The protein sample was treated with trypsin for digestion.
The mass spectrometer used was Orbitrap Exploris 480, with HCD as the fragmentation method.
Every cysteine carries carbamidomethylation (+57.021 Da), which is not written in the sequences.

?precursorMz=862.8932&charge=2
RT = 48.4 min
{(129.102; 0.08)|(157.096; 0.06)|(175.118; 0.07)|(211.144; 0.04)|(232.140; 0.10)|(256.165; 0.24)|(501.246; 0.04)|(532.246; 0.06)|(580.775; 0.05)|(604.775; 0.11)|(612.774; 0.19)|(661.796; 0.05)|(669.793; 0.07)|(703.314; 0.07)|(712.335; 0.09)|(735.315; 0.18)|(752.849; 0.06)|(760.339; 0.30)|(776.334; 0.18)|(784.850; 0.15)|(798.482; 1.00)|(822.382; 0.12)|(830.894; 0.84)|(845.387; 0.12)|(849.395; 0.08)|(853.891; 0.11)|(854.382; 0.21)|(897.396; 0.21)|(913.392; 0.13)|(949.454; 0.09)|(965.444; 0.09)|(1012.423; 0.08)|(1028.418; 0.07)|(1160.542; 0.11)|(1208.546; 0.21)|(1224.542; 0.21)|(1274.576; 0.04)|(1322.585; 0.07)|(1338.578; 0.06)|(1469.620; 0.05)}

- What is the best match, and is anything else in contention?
  GVVMNPVDHPM[+15.9949]GGGEGR
Reliability: secure, 98%

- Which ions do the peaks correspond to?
  m/z 830.894: p-CH4SO^2
m/z 256.165: b3
m/z 854.382: p-NH3^2
m/z 1224.542: y12
m/z 612.774: y12^2
m/z 776.334: y8
m/z 735.315: y14^2
m/z 784.850: y15^2
m/z 913.392: y9
m/z 1160.542: y12-CH4SO
m/z 853.891: p-H2O^2
m/z 232.140: y2
m/z 949.454: b9
m/z 712.335: y8-CH4SO
m/z 129.102: a2
m/z 849.395: y9-CH4SO
m/z 175.118: y1
m/z 669.793: y13^2
m/z 703.314: y14-CH4SO^2
m/z 1028.418: y10
m/z 1338.578: y13
m/z 532.246: y6
m/z 752.849: y15-CH4SO^2
m/z 157.096: b2
m/z 580.775: y12-CH4SO^2
m/z 1469.620: y14
m/z 1274.576: y13-CH4SO
m/z 501.246: b5

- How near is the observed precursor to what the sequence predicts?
  The calculated value is m/z 862.8958, and the resulting error is -3.0 ppm.